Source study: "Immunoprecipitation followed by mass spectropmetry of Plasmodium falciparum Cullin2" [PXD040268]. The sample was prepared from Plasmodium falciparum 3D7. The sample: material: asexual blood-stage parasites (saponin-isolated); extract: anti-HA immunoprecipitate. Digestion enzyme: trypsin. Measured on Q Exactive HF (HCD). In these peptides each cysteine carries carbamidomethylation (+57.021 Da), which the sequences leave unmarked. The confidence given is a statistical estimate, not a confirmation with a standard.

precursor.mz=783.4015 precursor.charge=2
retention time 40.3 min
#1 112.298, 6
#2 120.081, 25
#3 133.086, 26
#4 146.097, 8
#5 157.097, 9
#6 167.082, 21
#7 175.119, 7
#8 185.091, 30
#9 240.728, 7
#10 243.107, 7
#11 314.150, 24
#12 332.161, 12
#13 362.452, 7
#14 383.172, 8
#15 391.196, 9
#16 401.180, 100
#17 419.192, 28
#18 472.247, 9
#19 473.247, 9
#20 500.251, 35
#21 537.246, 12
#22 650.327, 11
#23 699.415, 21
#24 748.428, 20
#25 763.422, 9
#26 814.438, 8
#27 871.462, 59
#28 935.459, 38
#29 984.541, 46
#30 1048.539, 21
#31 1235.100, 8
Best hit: [Delta:H(2)C(2)]-ASFSVLGDILGSAM[Oxidation]R - strong, 85%
Modifications: an acetaldehyde adduct on the N-terminus and oxidation on M14 | Precursor mass error: -2.2 ppm | Backbone bonds with an ion: 9 of 14 | From protein: Alpha-2-macroglobulin (A2M, Q7SIH1) | Protein's organism: Bos taurus | Precursor neutral mass: 1564.788 Da | Order not fixed by the main ion series: A1-S2, G7-D8, G11-M14
Fragment annotation: {"imm F": 120.081, "a(2)": 157.097, "b(2)-H2O": 167.082, "y(1)": 175.119, "b(2)": 185.091, "b(3)-H2O": 314.150, "b(3)": 332.161, "a(4)": 391.196, "b(4)-H2O": 401.180, "b(4)": 419.192, "y(5)-CH4SO": 473.247, "b(5)-H2O": 500.251, "y(5)": 537.246, "y(6)": 650.327, "y(7)-CH4SO": 699.415, "y(7)": 763.422, "y(8)-CH4SO": 814.438, "y(9)-CH4SO": 871.462, "y(9)": 935.459, "y(10)-CH4SO": 984.541, "y(10)": 1048.539}